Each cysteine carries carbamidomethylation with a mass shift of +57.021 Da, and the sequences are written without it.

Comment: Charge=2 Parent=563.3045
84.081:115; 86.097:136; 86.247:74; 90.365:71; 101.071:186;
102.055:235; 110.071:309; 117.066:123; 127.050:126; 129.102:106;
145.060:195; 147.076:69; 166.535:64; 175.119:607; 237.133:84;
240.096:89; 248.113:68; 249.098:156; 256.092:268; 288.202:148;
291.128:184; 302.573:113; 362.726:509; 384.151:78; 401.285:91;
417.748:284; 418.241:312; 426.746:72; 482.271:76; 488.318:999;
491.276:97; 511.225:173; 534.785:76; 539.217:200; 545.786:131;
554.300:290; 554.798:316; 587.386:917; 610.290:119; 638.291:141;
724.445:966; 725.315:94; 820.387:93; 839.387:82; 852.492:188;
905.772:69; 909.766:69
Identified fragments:
y1 175.119
y2 288.202
y3 401.285
y4 488.318
y5 587.386
y6 724.445
y6²⁺ 362.726
y8²⁺ 491.276
y9²⁺ 534.785
b2 145.060
b5 539.217
b6 638.291
b7 725.315
y7-H2O²⁺ 417.748
y7-NH3²⁺ 418.241
y8-H2O²⁺ 482.271
b2-H2O 127.050
b3-H2O 256.092
b4-H2O 384.151
b8-H2O 820.387
a2 117.066
a5 511.225
a6 610.290
precursor-H2O²⁺ 554.300
internal HV 237.133
immonium L/I 86.097
immonium Q 101.071
immonium E 102.055
immonium H 110.071
precursor-H2O²⁺ M+1 554.798
Best hit: GSEQHVSIIR 99%
Modified residues: none | Molecular formula: C47H80N16O16 | Calculated mass: 1124.5938 Da | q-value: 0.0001 | Species: Aspergillus brasiliensis

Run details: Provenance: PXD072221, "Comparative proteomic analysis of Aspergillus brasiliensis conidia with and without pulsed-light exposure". Species: Aspergillus brasiliensis CBS 101740. Sample details: strain: CBS 101740; material: conidia; treatment: pulsed light; dose: 1.24 J/cm2. For digestion, trypsin was used. Instrument | Q Exactive HF.